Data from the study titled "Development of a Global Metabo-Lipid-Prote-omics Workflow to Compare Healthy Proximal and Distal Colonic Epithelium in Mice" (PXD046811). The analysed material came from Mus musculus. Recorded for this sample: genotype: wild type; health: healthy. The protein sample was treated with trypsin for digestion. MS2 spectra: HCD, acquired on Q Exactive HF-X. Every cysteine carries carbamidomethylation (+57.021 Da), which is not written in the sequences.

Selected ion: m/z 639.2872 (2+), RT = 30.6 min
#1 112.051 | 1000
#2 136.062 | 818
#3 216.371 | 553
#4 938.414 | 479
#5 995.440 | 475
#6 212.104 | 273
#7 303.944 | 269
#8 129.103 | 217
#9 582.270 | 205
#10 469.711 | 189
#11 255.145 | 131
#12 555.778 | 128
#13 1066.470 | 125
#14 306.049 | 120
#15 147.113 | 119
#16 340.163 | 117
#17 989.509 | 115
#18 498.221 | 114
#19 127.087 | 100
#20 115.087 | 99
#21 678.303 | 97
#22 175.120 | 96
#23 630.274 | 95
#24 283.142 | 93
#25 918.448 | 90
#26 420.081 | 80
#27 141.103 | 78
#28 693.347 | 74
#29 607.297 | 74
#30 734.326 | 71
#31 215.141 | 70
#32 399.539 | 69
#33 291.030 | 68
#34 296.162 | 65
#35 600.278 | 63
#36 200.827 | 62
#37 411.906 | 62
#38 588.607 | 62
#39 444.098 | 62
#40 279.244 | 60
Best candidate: GGPAGPYCQSQR (99%)
Precursor mass error: -1.6 ppm; Cleavages seen: 6 of 11; From protein: Nondiscriminating glutamyl-tRNA synthetase EARS2, mitochondrial (Ears2, Q9CXJ1); Precursor neutral mass: 1276.560 Da; Residues the ladder does not order: P6-Y7, C8-Q11
Assigned peaks: y1 (175.120); b3 (212.104); a4 (255.145); b4 (283.142); b5 (340.163); y7²⁺ (469.711); y8²⁺ (498.221); y10²⁺ (582.270); b7 (600.278); prec-H2O²⁺ (630.274); y5 (678.303); y7 (938.414); y8 (995.440); y9 (1066.470)